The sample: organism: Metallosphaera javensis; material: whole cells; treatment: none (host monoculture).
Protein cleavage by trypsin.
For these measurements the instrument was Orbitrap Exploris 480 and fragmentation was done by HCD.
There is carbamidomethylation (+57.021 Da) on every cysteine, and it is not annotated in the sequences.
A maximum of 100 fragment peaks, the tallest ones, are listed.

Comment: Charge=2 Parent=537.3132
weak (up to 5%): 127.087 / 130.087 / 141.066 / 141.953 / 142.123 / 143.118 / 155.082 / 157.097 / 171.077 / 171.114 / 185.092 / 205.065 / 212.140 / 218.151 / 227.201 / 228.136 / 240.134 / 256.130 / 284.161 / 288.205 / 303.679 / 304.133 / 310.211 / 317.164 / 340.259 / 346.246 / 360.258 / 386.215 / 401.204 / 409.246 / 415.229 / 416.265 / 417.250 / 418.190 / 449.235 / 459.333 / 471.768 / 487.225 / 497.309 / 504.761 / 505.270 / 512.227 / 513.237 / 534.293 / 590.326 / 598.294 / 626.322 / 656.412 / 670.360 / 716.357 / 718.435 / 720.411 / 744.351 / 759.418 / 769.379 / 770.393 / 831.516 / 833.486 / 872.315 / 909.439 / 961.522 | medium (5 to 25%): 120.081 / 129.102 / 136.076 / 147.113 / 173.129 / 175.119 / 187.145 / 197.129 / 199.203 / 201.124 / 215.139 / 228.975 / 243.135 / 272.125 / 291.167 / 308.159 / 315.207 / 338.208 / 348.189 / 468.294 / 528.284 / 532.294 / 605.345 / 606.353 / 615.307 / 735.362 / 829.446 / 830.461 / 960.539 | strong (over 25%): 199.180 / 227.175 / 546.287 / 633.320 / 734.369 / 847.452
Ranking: {"LLLTSPTGSGK": 0.99}
Mods: none
Error: -0.9 ppm
Explained intensity: 62%
Bonds covered: 9 of 10
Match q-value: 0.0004
Neutral mass: 1072.612 Da
Order taken from the database: S9-G10
Labelled peaks: 147.113 y1, 291.167 y3, 348.189 y4, 449.235 y5, 546.287 y6, 633.320 y7, 317.164 y7^2+, 734.369 y8, 847.452 y9, 960.539 y10, 227.175 b2, 340.259 b3, 129.102 y1-H2O, 130.087 y1-NH3, 528.284 y6-H2O, 615.307 y7-H2O, 308.159 y7-H2O^2+, 716.357 y8-H2O, 829.446 y9-H2O, 415.229 y9-H2O^2+, 471.768 y10-H2O^2+, 199.180 a2, 157.097 internal-SP-CO, 185.092 internal-SP, 187.145 internal-LT-CO, 197.129 internal-LT-H2O, 215.139 internal-LT, 256.130 internal-PTG